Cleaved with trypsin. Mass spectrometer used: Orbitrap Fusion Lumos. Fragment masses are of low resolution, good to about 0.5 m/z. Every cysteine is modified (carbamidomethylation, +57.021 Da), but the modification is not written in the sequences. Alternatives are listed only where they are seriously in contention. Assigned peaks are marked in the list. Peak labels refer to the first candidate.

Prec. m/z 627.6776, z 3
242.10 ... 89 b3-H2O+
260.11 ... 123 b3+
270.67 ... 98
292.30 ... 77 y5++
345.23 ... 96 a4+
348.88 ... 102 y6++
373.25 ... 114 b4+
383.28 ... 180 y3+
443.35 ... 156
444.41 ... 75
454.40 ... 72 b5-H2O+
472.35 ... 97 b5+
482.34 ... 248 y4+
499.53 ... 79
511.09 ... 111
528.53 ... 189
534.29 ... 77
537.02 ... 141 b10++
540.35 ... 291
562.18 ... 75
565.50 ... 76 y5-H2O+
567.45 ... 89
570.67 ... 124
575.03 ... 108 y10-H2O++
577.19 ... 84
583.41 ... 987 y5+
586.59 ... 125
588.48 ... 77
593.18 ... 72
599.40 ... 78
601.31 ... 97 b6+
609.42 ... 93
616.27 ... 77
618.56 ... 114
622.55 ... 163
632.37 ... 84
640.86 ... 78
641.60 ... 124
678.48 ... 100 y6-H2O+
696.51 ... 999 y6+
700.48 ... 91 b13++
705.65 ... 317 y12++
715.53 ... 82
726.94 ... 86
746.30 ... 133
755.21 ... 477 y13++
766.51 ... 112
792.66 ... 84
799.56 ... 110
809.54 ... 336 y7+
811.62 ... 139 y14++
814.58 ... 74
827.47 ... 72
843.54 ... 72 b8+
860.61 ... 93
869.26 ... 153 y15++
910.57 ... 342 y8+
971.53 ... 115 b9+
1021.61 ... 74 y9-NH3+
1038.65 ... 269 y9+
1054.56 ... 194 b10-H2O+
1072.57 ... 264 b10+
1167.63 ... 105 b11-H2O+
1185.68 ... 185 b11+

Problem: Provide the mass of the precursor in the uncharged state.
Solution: 1880.011 Da = 3 × (m/z − 1.00728).

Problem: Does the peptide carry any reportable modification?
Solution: No modifications to list.

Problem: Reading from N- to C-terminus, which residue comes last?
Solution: Arginine, i.e. R.

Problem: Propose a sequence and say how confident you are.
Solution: GSDLVENKQTLITVHAR
Confidence: 99%

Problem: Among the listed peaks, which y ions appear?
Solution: y3, y4, y5, y6, y7, y8, y9, y12, y13, y14 and y15.

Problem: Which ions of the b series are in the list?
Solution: b3, b4, b5, b6, b8, b9, b10, b11 and b13.

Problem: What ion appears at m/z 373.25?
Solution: It is b4+ at m/z 373.25: the first 4 residues (GSDL), charge 1+.